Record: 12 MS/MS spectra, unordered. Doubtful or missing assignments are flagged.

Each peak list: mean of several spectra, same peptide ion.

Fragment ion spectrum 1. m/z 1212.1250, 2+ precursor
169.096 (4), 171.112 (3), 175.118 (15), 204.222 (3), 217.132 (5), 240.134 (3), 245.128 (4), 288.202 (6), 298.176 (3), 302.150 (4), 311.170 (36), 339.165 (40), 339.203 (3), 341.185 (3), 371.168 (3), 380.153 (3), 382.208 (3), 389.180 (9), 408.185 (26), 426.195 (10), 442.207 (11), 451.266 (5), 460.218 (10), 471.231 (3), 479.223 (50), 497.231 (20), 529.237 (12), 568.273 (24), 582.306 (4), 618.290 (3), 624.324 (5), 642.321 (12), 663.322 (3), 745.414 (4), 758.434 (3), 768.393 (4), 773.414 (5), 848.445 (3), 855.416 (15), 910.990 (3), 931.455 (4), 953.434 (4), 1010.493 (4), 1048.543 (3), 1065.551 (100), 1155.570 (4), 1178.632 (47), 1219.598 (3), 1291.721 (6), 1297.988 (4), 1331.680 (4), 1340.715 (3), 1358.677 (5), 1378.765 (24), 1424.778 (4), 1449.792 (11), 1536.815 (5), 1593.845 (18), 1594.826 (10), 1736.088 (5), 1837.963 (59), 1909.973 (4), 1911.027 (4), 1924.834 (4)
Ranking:
  QGAVSAAPF(+0.98)GSASILPISWMYIR - near certain, 99%
Assigned peaks:
| m/z | ion |
|---|---|
| 169.096 | internal-AP |
| 171.112 | internal-AV |
| 175.118 | y1 |
| 240.134 | internal-AAP |
| 288.202 | y2 |
| 298.176 | internal-PIS |
| 339.165 | b4-NH3 |
| 426.195 | b5-NH3 |
| 451.266 | y3 |
| 497.231 | b6-NH3 |
| 568.273 | b7-NH3 |
| 582.306 | y4 |
| 768.393 | y5 |
| 855.416 | y6 |
| 1065.551 | y8 |
| 1178.632 | y9 |
| 1291.721 | y10 |
| 1358.677 | b15 |
| 1378.765 | y11 |
| 1449.792 | y12 |
| 1536.815 | y13 |
| 1593.845 | y14 |
| 1594.826 | y14 isotope |
| 1909.973 | y17 |

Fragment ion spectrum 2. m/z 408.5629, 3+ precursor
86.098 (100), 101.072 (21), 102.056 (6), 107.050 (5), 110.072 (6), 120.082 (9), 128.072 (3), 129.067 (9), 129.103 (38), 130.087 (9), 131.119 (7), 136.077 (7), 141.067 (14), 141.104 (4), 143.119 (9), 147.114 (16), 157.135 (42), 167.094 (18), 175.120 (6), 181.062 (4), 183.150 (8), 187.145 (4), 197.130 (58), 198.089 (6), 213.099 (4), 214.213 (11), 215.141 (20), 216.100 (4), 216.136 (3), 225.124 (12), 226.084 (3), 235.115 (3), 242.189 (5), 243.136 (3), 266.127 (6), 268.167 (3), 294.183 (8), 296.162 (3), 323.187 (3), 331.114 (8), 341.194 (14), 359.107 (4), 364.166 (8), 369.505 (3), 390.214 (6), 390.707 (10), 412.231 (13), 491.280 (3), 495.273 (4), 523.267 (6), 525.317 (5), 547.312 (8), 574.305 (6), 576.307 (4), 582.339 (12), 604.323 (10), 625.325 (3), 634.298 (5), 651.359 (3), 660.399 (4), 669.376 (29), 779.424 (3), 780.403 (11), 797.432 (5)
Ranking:
  ELALQSGLAH(+57.02)K - near certain, 99%
Assigned peaks:
| m/z | ion |
|---|---|
| 86.098 | immonium L/I |
| 101.072 | immonium Q |
| 102.056 | a1 |
| 110.072 | immonium H |
| 129.103 | y1-H2O |
| 130.087 | y1-NH3 |
| 147.114 | y1 |
| 198.089 | internal-QS-H2O |
| 215.141 | a2 |
| 216.100 | internal-QS |
| 225.124 | b2-H2O |
| 243.136 | b2 |
| 266.127 | internal-AH(+57.02) |
| 296.162 | b3-H2O |
| 323.187 | y2-H2O |
| 341.194 | y2 |
| 390.214 | y7-H2O++ |
| 390.707 | y7-NH3++ |
| 412.231 | y3 |
| 491.280 | y9++ |
| 525.317 | y4 |
| 582.339 | y5 |
| 625.325 | b6-NH3 |
| 651.359 | y6-H2O |
| 669.376 | y6 |
| 779.424 | y7-H2O |
| 780.403 | y7-NH3 |
| 797.432 | y7 |

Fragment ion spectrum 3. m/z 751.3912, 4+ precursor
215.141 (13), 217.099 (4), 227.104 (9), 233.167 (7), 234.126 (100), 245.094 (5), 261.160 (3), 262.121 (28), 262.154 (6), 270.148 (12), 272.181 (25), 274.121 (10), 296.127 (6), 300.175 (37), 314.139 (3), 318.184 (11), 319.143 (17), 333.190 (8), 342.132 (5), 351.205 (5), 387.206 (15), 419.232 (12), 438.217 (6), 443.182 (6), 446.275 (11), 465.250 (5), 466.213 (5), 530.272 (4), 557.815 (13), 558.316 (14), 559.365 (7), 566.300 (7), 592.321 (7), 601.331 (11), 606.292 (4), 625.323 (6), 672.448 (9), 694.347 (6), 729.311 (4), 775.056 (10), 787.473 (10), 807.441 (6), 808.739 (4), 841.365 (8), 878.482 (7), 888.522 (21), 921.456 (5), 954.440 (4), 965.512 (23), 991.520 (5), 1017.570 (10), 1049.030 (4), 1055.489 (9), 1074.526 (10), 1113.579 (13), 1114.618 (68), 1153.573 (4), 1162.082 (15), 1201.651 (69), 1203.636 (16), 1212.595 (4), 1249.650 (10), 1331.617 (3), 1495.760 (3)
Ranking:
  EGRLSGVLNGVDEKIW(+47.98)SPETDLLLASR - very likely, 90%
Assigned peaks:
| m/z | ion |
|---|---|
| 262.154 | y2 |
| 296.127 | internal-SPE-H2O |
| 314.139 | internal-SPE |
| 333.190 | y3 |
| 443.182 | internal-PETD |
| 446.275 | y4 |
| 557.815 | y10++ |
| 558.316 | y10++ isotope |
| 559.365 | y5 |
| 592.321 | y11-H2O++ |
| 601.331 | y11++ |
| 672.448 | y6 |
| 787.473 | y7 |
| 888.522 | y8 |
| 1017.570 | y9 |
| 1049.030 | b19-H2O++ |
| 1114.618 | y10 |
| 1201.651 | y11 |

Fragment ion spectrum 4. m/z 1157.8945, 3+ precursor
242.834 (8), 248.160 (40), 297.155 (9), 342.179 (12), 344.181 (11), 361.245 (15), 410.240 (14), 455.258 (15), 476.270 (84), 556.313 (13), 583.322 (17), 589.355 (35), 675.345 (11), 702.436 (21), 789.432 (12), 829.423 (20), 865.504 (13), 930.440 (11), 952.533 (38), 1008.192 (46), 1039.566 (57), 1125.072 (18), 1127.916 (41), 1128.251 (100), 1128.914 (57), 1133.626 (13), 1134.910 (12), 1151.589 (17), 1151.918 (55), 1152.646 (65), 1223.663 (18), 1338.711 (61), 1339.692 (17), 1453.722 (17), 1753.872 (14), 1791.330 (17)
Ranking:
  (+100.02)-GLALSNEELAQTFTEWNEGELSSYLIDITK - very likely, 90%
Assigned peaks:
| m/z | ion |
|---|---|
| 248.160 | y2 |
| 361.245 | y3 |
| 476.270 | y4 |
| 589.355 | y5 |
| 702.436 | y6 |
| 865.504 | y7 |
| 952.533 | y8 |
| 1039.566 | y9 |
| 1152.646 | y10 |
| 1338.711 | y12 |
| 1339.692 | y12 isotope |

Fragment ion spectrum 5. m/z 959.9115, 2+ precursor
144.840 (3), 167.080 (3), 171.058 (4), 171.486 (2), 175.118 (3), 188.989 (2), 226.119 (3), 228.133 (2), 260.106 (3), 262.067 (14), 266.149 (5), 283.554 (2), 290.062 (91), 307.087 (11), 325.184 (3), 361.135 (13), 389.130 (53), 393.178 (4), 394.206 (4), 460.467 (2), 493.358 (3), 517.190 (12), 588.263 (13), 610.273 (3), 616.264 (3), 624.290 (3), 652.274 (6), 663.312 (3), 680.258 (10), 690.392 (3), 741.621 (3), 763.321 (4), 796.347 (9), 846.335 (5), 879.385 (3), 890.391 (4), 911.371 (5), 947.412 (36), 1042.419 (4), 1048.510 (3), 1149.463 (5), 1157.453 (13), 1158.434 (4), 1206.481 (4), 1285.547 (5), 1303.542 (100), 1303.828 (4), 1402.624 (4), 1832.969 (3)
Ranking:
  AGV(+31.99)PC(+57.02)VPGSDGPLGDDMDK - very likely, 90%
Assigned peaks:
| m/z | ion |
|---|---|
| 325.184 | internal-GPLG |
| 393.178 | y3 |
| 616.264 | b6 |
| 652.274 | y13++ |
| 680.258 | y6 |
| 890.391 | y8 |
| 947.412 | y9 |
| 1149.463 | y11 |
| 1206.481 | y12 |
| 1285.547 | y13-H2O |
| 1303.542 | y13 |
| 1402.624 | y14 |

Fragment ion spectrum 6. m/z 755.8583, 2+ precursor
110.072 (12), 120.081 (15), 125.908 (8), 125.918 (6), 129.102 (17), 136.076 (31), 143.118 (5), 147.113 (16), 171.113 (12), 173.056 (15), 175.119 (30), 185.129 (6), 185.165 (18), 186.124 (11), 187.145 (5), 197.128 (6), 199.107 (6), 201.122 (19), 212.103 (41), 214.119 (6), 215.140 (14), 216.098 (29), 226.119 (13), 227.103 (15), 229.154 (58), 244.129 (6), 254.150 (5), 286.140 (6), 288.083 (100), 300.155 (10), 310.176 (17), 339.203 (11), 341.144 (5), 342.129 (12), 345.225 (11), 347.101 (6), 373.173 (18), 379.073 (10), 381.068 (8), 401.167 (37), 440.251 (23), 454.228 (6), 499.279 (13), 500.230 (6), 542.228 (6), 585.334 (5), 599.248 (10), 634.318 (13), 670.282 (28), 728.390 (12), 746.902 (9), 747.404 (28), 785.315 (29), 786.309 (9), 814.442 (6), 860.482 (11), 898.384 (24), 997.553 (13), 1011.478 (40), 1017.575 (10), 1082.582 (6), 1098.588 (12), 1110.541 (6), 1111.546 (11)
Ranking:
  DGDLVLIDAGCEYK - near certain, 99%
Assigned peaks:
| m/z | ion |
|---|---|
| 129.102 | y1-H2O |
| 136.076 | immonium Y |
| 147.113 | y1 |
| 173.056 | b2 |
| 286.140 | internal-GDL |
| 288.083 | b3 |
| 300.155 | internal-IDA |
| 310.176 | y2 |
| 347.101 | internal-DAGC |
| 373.173 | a4 |
| 401.167 | b4 |
| 500.230 | b5 |
| 542.228 | y4 |
| 599.248 | y5 |
| 670.282 | y6 |
| 785.315 | y7 |
| 786.309 | y7 isotope |
| 898.384 | y8 |
| 1011.478 | y9 |
| 1110.541 | y10 |

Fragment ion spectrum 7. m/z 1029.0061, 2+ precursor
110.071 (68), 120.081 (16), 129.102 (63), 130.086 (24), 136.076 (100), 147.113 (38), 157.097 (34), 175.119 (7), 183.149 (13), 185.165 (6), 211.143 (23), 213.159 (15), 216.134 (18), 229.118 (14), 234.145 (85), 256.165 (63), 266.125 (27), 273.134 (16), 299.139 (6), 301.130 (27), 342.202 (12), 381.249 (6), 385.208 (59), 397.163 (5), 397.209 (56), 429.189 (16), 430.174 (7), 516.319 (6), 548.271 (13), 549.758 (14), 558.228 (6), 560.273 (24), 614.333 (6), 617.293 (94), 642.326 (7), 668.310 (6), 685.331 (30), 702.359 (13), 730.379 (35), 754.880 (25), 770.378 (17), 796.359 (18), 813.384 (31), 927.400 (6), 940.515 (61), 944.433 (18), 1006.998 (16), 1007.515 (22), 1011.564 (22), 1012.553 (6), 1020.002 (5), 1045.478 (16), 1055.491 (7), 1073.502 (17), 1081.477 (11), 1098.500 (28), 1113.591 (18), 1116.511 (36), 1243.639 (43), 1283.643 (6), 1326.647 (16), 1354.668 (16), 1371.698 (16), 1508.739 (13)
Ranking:
  LVE(+43.99)YHQMTAPLIGYYSK - near certain, 99%
Assigned peaks:
| m/z | ion |
|---|---|
| 110.071 | immonium H |
| 129.102 | y1-H2O |
| 130.086 | y1-NH3 |
| 136.076 | immonium Y |
| 147.113 | y1 |
| 183.149 | internal-PL-CO |
| 185.165 | a2 |
| 211.143 | internal-PL |
| 213.159 | b2 |
| 216.134 | y2-H2O |
| 234.145 | y2 |
| 266.125 | internal-HQ |
| 273.134 | internal-YH-CO |
| 301.130 | internal-YH |
| 381.249 | internal-PLIG |
| 397.163 | internal-HQM |
| 397.209 | y3 |
| 429.189 | internal-YHQ |
| 560.273 | y4 |
| 617.293 | y5 |
| 668.310 | b5-H2O |
| 730.379 | y6 |
| 754.880 | y13++ |
| 796.359 | b6-H2O |
| 927.400 | b7-H2O |
| 940.515 | y8 |
| 1020.002 | precursor-H2O++ |
| 1243.639 | y11 |
| 1354.668 | y12-NH3 |
| 1371.698 | y12 |

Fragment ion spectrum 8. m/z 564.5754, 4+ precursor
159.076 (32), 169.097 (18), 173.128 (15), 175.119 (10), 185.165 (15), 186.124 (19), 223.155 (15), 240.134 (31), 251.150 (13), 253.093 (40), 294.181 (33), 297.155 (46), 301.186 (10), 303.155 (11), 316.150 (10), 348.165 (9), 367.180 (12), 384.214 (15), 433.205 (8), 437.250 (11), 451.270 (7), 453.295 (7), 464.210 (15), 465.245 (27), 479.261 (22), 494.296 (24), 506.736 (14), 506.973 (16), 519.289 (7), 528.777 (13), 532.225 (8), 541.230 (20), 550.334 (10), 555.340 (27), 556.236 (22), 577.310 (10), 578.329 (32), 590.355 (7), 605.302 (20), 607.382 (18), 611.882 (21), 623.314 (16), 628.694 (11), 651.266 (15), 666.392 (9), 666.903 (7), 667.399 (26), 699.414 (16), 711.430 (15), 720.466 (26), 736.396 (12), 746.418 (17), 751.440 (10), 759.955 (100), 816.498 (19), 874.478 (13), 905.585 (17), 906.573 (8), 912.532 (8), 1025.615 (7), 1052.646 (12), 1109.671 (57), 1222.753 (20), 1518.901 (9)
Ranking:
  GTVIDHIPAQIGFK(+58.01)LLSLFK - very likely, 90%
Assigned peaks:
| m/z | ion |
|---|---|
| 159.076 | b2 |
| 240.134 | b3-H2O |
| 294.181 | y2 |
| 297.155 | internal-PAQ |
| 303.155 | b6-H2O++ |
| 451.270 | y11+++ |
| 465.245 | internal-VIDH |
| 479.261 | internal-IDHI |
| 494.296 | y4 |
| 590.355 | y5-NH3 |
| 605.302 | b6-H2O |
| 607.382 | y5 |
| 623.314 | b6 |
| 667.399 | y11-H2O++ |
| 720.466 | y6 |
| 736.396 | b7 |
| 751.440 | y13-H2O++ |
| 906.573 | y7 |

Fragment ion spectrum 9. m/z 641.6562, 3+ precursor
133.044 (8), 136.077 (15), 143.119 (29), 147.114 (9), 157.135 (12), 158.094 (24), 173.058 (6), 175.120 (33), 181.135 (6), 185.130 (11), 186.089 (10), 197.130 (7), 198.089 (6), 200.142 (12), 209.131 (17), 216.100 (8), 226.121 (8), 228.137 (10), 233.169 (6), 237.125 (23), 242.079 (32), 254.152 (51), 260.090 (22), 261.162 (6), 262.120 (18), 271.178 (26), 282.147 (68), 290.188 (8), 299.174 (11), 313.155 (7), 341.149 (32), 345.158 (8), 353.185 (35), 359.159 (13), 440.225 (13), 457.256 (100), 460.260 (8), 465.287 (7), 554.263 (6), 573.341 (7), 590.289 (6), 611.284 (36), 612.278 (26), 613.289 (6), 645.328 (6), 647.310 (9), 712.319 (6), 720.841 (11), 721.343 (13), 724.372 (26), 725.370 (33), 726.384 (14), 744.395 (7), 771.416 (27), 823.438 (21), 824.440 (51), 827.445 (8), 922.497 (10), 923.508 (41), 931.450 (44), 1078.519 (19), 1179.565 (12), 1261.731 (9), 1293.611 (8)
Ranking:
  (+57.02)-QLAIFNTFC(+57.02)EGKPGQR - near certain, 99%
Assigned peaks:
| m/z | ion |
|---|---|
| 133.044 | immonium C(cam) |
| 157.135 | internal-LA-CO |
| 158.094 | a1 |
| 175.120 | y1 |
| 185.130 | internal-LA |
| 186.089 | b1 |
| 198.089 | internal-NT-H2O |
| 216.100 | internal-NT |
| 233.169 | internal-IF-CO |
| 261.162 | internal-IF |
| 262.120 | internal-FN |
| 271.178 | a2 |
| 282.147 | b2-NH3 |
| 299.174 | b2 |
| 353.185 | b3-NH3 |
| 440.225 | y4-NH3 |
| 457.256 | y4 |
| 465.287 | b4-H2O |
| 590.289 | y10++ |
| 647.310 | y11++ |
| 720.841 | y12++ |
| 721.343 | y12++ isotope |
| 771.416 | y7 |
| 827.445 | b7-H2O |
| 931.450 | y8 |
| 1078.519 | y9 |
| 1179.565 | y10 |
| 1293.611 | y11 |

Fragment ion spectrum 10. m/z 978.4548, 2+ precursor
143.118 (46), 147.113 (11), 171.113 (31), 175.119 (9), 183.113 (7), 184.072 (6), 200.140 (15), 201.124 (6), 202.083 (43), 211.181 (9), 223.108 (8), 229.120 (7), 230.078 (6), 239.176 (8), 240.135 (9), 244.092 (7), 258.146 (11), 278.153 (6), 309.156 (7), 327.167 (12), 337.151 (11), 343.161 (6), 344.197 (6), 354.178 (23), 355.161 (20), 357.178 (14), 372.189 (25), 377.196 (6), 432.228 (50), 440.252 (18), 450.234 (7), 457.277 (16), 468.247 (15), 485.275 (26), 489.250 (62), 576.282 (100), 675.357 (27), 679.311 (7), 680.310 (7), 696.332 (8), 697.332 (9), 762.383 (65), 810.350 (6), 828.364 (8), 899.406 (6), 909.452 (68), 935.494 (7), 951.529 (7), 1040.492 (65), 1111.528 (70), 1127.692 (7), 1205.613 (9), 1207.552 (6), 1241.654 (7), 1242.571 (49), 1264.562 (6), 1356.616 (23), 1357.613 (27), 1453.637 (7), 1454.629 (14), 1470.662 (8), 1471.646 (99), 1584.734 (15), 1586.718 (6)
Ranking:
  GISNLN(+0.98)NMAMFSVSGPGMK - likely, 65%
  GISNLNN(+0.98)MAMFSVSGPGMK - long shot, 30%
The site of the modification is ambiguous.
Assigned peaks (best match):
| m/z | ion |
|---|---|
| 143.118 | a2 |
| 147.113 | y1 |
| 171.113 | b2 |
| 183.113 | internal-IS-H2O |
| 184.072 | internal-SN-H2O |
| 201.124 | internal-IS |
| 202.083 | internal-SN |
| 229.120 | internal-LN(+0.98) |
| 230.078 | internal-N(+0.98)N |
| 240.135 | b3-H2O |
| 258.146 | b3 |
| 278.153 | y2 |
| 343.161 | internal-NLN(+0.98) |
| 344.197 | a4 |
| 354.178 | b4-H2O |
| 355.161 | b4-NH3 |
| 372.189 | b4 |
| 432.228 | y4 |
| 457.277 | a5 |
| 468.247 | b5-NH3 |
| 485.275 | b5 |
| 489.250 | y5 |
| 576.282 | y6 |
| 675.357 | y7 |
| 696.332 | b7-H2O |
| 762.383 | y8 |
| 828.364 | b8-NH3 |
| 909.452 | y9 |
| 1040.492 | y10 |
| 1111.528 | y11 |
| 1242.571 | y12 |
| 1356.616 | y13 |
| 1357.613 | y13 isotope |
| 1453.637 | y14-H2O |
| 1471.646 | y14 |
| 1584.734 | y15 |

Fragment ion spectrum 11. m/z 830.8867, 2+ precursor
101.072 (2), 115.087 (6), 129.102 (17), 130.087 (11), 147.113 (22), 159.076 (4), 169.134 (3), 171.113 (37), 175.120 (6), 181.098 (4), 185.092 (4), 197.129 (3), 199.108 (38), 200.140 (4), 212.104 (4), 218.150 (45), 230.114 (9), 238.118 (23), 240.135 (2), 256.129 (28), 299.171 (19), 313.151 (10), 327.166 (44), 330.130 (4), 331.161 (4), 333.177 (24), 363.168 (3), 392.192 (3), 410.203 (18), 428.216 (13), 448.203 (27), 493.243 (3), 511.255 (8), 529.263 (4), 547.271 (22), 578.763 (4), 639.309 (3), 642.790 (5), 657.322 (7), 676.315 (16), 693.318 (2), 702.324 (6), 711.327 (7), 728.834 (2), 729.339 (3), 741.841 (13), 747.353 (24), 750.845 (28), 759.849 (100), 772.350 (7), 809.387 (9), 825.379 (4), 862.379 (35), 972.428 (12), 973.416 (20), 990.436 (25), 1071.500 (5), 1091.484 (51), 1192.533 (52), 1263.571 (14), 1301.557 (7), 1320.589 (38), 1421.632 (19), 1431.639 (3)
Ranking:
  (+43.01)-VPTGATTQDAEVDDAK - near certain, 99%
Assigned peaks:
| m/z | ion |
|---|---|
| 101.072 | immonium Q |
| 115.087 | a1 |
| 129.102 | y1-H2O |
| 130.087 | y1-NH3 |
| 147.113 | y1 |
| 159.076 | internal-TG |
| 171.113 | internal-PT-CO |
| 181.098 | internal-PT-H2O |
| 199.108 | internal-PT |
| 200.140 | y2-H2O |
| 212.104 | internal-TQ-H2O |
| 218.150 | y2 |
| 230.114 | internal-TQ |
| 238.118 | internal-PTG-H2O |
| 240.135 | b2 |
| 256.129 | internal-PTG |
| 313.151 | internal-TTQ-H2O |
| 327.166 | internal-PTGA |
| 330.130 | internal-VDD |
| 331.161 | internal-TTQ |
| 333.177 | y3 |
| 428.216 | internal-PTGAT |
| 448.203 | y4 |
| 529.263 | y5-H2O |
| 547.271 | y5 |
| 676.315 | y6 |
| 702.324 | y14-H2O++ |
| 711.327 | y14++ |
| 729.339 | y7-H2O |
| 747.353 | y7 |
| 750.845 | y15-H2O++ |
| 759.849 | y15++ |
| 862.379 | y8 |
| 972.428 | y9-H2O |
| 973.416 | y9-NH3 |
| 990.436 | y9 |
| 1091.484 | y10 |
| 1192.533 | y11 |
| 1263.571 | y12 |
| 1320.589 | y13 |
| 1421.632 | y14 |

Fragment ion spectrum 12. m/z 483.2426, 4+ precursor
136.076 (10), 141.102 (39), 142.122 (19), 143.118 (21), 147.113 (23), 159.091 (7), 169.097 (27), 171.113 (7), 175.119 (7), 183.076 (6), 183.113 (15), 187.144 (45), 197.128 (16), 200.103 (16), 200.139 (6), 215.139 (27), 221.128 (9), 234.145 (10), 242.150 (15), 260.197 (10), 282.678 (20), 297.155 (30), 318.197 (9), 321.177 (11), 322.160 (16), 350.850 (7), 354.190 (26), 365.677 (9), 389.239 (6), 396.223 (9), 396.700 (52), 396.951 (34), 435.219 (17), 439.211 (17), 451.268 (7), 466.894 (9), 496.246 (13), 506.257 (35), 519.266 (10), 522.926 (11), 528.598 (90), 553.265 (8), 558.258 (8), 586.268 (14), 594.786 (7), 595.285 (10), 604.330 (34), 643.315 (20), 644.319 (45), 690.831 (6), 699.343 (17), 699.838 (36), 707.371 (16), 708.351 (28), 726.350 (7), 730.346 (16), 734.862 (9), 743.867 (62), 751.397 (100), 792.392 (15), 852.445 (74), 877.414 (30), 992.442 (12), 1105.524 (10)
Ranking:
  AGLPAQVM(+57.02)IDFSHANSSK - toss-up, 55%
  (+57.02)-AGLPAQVMIDFSHANSSK - toss-up, 45%
The site of the modification is ambiguous.
Assigned peaks (best match):
| m/z | ion |
|---|---|
| 147.113 | y1 |
| 234.145 | y2 |
| 242.150 | b3 |
| 321.177 | y3 |
| 322.160 | y6++ |
| 365.677 | y7++ |
| 435.219 | y4 |
| 439.211 | y8++ |
| 506.257 | y5 |
| 553.265 | y10++ |
| 643.315 | y6 |
| 730.346 | y7 |
| 877.414 | y8 |
| 992.442 | y9 |
| 1105.524 | y10 |

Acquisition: Sample from Escherichia coli. The experiment used HCD for fragmentation.